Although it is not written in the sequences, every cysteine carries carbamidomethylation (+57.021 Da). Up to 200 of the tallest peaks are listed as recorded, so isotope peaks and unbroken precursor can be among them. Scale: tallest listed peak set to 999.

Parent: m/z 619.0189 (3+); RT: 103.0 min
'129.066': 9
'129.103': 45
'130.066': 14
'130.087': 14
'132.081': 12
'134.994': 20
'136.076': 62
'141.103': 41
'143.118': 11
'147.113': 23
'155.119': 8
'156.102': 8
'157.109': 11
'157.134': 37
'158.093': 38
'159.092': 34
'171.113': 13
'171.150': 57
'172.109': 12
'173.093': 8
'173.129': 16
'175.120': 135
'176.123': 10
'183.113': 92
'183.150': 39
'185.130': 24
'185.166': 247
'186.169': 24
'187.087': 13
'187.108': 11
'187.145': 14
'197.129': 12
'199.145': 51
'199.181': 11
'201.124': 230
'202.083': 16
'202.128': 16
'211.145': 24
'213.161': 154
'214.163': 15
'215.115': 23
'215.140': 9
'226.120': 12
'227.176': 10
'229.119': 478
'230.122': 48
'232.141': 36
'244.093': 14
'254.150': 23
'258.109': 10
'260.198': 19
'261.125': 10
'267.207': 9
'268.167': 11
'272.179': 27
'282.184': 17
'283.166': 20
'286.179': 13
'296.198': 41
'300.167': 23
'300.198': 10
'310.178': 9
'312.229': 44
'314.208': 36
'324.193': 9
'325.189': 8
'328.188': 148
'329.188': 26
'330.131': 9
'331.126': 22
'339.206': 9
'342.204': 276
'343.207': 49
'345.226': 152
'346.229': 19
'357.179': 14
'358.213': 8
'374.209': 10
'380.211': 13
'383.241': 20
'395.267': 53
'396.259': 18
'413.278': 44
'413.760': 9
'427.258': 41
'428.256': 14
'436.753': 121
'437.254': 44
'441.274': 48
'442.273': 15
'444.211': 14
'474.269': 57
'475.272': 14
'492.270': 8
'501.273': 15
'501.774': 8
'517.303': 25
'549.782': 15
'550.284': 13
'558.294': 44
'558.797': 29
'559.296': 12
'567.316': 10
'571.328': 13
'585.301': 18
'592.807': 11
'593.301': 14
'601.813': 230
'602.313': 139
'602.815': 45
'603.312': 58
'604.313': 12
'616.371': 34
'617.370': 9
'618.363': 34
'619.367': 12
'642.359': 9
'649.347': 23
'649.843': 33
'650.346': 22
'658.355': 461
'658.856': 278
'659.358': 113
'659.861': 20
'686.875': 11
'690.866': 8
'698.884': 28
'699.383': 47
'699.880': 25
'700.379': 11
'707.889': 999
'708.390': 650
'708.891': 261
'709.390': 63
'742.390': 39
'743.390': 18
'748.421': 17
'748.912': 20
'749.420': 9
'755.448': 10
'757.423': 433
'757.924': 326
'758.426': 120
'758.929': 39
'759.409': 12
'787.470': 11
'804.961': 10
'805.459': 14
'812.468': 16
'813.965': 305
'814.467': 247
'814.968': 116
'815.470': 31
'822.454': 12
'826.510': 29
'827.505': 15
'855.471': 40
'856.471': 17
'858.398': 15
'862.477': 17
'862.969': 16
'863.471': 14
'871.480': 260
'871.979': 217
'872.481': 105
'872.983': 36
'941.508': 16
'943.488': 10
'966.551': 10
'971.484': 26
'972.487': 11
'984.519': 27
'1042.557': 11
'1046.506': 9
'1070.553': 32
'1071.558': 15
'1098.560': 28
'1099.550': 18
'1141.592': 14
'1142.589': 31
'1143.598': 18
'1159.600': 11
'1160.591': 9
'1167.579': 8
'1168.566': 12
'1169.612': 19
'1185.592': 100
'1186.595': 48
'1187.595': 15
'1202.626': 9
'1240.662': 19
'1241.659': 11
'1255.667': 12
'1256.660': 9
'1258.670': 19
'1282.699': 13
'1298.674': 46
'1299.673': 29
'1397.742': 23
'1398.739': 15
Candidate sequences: {"IDLVVLSNELREELGR": "almost certain"}
Calculated monoisotopic mass: 1854.0211 Da | Precursor mass error: +7.4 ppm | Explained intensity: 84% | Bond coverage: 14 of 15 | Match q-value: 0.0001 | Protein's organism: Kuenenia stuttgartiensis | Precursor neutral mass: 1854.035 Da
Fragment matches: 143.118 = LG-CO internal | 157.109 = y1-H2O | 158.093 = y1-NH3 | 171.113 = LG internal | 171.150 = VV-CO internal | 175.120 = y1 | 176.123 = y1 isotope | 185.166 = LV-CO internal | 186.169 = LV-CO internal isotope | 199.145 = VV internal | 201.124 = a2 | 202.083 = SN internal | 202.128 = a2 isotope | 213.161 = LV internal | 214.163 = LV internal isotope | 215.115 = y2-NH3 | 229.119 = b2 | 230.122 = b2 isotope | 232.141 = y2 | 244.093 = NE internal | 312.229 = LVV internal | 314.208 = a3 | 324.193 = b3-H2O | 328.188 = DLV internal | 329.188 = DLV internal isotope | 331.126 = SNE internal | 342.204 = b3 | 343.207 = b3 isotope | 345.226 = y3 | 346.229 = y3 isotope | 357.179 = NEL internal | 380.211 = y6 2+ | 413.278 = a4 | 427.258 = DLVV internal | 436.753 = y7 2+ | 437.254 = y7 2+ isotope | 441.274 = b4 | 442.273 = b4 isotope | 444.211 = LSNE internal | 474.269 = y4 | 475.272 = y4 isotope | 492.270 = y8-H2O 2+ | 501.273 = y8 2+ | 501.774 = y8 2+ isotope | 549.782 = y9-NH3 2+ | 550.284 = y9-NH3 2+ isotope | 558.294 = y9 2+ | 558.797 = y9 2+ isotope | 559.296 = y9 2+ 2nd isotope | 585.301 = y5-H2O | 592.807 = y10-H2O 2+ | 593.301 = y10-NH3 2+ | 601.813 = y10 2+ | 602.313 = y10 2+ isotope | 602.815 = y10 2+ 2nd isotope | 603.312 = y10 2+ 3rd isotope | 649.347 = y11-H2O 2+ | 649.843 = y11-NH3 2+ | 650.346 = y11-NH3 2+ isotope | 658.355 = y11 2+ | 658.856 = y11 2+ isotope | 659.358 = y11 2+ 2nd isotope | 659.861 = y11 2+ 3rd isotope | 698.884 = y12-H2O 2+ | 699.383 = y12-H2O 2+ isotope | 699.880 = y12-H2O 2+ 2nd isotope | 700.379 = y12-H2O 2+ 3rd isotope | 707.889 = y12 2+ | 708.390 = y12 2+ isotope | 708.891 = y12 2+ 2nd isotope | 709.390 = y12 2+ 3rd isotope | 742.390 = y6-NH3 | 743.390 = y6-NH3 isotope | 748.421 = y13-H2O 2+ | 748.912 = y13-NH3 2+ | 749.420 = y13-NH3 2+ isotope | 757.423 = y13 2+ | 757.924 = y13 2+ isotope | 758.426 = y13 2+ 2nd isotope | 758.929 = y13 2+ 3rd isotope | 759.409 = y6 | 804.961 = y14-H2O 2+ | 805.459 = y14-NH3 2+ | 813.965 = y14 2+ | 814.467 = y14 2+ isotope | 814.968 = y14 2+ 2nd isotope | 815.470 = y14 2+ 3rd isotope | 855.471 = y7-NH3 | 856.471 = y7-NH3 isotope | 862.477 = y15-H2O 2+ | 871.480 = y15 2+ | 871.979 = y15 2+ isotope | 872.481 = y15 2+ 2nd isotope | 872.983 = y15 2+ 3rd isotope | 984.519 = y8-NH3 | 1098.560 = y9-NH3 | 1185.592 = y10-NH3 | 1186.595 = y10-NH3 isotope | 1187.595 = y10-NH3 2nd isotope | 1202.626 = y10 | 1298.674 = y11-NH3 | 1299.673 = y11-NH3 isotope | 1397.742 = y12-NH3 | 1398.739 = y12-NH3 isotope
Probably co-isolated: LWVTAIAIGTPIVGAEIK, 3+, precursor 618.04. Ions: 147.113 = y1 | 260.198 = y2 | 517.303 = y5 | 571.328 = b5 | 616.371 = y6 | 755.448 = b7 | 826.510 = y8

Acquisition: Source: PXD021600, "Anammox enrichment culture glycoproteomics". Organisms in this study: Candidatus Kuenenia stuttgartensis and Candidatus Brocadia sapporoensis. Sample details: material: enrichment culture biomass. The digestion used trypsin. For these measurements the instrument was Q Exactive and fragmentation was done by HCD.